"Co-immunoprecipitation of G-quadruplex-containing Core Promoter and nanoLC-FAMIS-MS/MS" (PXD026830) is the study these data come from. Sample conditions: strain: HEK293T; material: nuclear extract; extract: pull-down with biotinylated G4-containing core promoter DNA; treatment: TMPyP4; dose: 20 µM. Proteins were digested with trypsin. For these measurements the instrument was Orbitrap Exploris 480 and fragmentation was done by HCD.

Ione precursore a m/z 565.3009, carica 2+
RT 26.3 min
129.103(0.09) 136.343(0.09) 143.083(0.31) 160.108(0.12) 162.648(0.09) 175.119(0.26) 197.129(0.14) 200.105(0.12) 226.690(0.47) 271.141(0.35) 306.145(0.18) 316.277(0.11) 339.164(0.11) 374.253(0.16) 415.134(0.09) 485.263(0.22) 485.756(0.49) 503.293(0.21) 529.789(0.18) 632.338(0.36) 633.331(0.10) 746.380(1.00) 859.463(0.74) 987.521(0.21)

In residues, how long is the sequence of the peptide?
The peptide is 10 residues long.

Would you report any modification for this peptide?
No, none to report.

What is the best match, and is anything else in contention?
AAQLNEEAKR - confident, 99%

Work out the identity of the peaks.
143.083 = b_2 | 175.119 = y_1 | 200.105 = int(AQ) | 271.141 = b_3 | 374.253 = y_3 | 485.263 = y_8-H2O^2+ | 485.756 = y_8-NH3^2+ | 503.293 = y_4 | 529.789 = y_9^2+ | 632.338 = y_5 | 746.380 = y_6 | 859.463 = y_7 | 987.521 = y_8

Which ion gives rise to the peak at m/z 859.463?
The ion y_7 accounts for m/z 859.463: the last 7 residues (LNEEAKR), charge 1+.